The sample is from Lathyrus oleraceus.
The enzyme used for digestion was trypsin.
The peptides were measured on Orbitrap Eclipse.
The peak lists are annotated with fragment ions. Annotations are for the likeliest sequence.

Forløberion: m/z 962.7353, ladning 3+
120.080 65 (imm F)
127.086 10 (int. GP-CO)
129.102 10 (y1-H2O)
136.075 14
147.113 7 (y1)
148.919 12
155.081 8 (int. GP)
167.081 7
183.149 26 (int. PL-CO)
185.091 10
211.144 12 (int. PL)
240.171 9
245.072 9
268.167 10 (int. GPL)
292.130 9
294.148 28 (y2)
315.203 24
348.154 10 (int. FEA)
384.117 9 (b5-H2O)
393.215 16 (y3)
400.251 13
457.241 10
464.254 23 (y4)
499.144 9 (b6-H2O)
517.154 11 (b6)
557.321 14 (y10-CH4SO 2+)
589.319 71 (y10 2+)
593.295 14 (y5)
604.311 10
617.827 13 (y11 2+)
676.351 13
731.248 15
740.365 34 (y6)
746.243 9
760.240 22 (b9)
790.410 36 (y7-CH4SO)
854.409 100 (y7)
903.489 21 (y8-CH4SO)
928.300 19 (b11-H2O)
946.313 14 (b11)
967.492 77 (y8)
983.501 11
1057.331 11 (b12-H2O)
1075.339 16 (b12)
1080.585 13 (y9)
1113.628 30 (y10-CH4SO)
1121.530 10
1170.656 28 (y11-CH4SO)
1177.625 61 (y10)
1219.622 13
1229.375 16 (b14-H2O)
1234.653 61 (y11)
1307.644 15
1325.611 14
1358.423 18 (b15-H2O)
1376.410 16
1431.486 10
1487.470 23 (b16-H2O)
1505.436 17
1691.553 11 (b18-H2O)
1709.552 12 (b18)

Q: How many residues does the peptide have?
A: The peptide has 28 residues.

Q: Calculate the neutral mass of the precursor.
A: Subtract 1.00728 from the m/z and multiply the result by 3: 2885.184 Da.

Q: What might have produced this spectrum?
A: GGDDGDGGEGEEGDEEFGPLLNFEAVM[Oxidation]K
Estimated confidence: 99%